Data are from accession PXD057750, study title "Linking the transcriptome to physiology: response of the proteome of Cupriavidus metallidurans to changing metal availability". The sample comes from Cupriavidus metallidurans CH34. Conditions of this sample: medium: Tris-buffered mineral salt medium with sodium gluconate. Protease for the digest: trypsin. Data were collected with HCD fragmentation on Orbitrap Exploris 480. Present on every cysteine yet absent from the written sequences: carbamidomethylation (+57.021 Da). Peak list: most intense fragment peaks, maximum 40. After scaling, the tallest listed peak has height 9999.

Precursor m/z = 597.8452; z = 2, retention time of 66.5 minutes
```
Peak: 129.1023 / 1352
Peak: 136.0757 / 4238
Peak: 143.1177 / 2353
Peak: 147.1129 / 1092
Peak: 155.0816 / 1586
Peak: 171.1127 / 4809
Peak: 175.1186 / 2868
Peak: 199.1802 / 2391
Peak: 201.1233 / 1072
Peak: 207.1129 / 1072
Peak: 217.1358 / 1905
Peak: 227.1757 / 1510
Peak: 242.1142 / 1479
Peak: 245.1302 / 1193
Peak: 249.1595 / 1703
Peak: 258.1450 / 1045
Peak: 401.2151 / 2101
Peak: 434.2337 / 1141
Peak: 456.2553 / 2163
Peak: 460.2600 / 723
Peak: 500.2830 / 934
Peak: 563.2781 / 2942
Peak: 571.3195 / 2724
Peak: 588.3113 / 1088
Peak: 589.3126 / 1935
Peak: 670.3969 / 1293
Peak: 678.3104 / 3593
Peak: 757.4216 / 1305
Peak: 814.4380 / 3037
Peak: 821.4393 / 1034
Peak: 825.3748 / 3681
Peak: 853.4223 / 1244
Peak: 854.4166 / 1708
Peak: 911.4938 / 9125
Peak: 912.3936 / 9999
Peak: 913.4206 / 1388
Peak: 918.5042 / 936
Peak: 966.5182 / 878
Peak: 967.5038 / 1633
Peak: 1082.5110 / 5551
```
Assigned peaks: 175.1186 y1 +R | 401.2151 y3 +PE | 500.2830 y4 +V | 571.3195 y5 +A | 670.3969 y6 +V | 757.4216 y7 +S | 814.4380 y8 +G | 911.4938 y9 +P | 456.2553 y9++ | 171.1127 b2 +VA | 143.1177 a2 | 242.1142 int PGS | 258.1450 int SVA
Match: VAIPGSVAVPER (prob. 99%)
Mods: none
Elemental formula: C53H91N15O16
Calculated monoisotopic mass: 1193.6768 Da
Error: -0.8 ppm
Matched intensity: 38%
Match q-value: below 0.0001
Protein: Anthranilate/para-aminobenzoate synthase component I (pabB, Q1LJ83)
Location: 275-286
Measured neutral mass: 1193.676 Da
Order taken from the database: V1-A2, P10-E11
Probable co-eluting peptide: IGISFDETASR/2 at m/z 598.30, with 434.2337 y4 | 563.2781 y5 | 825.3748 y7 | 1082.5110 y10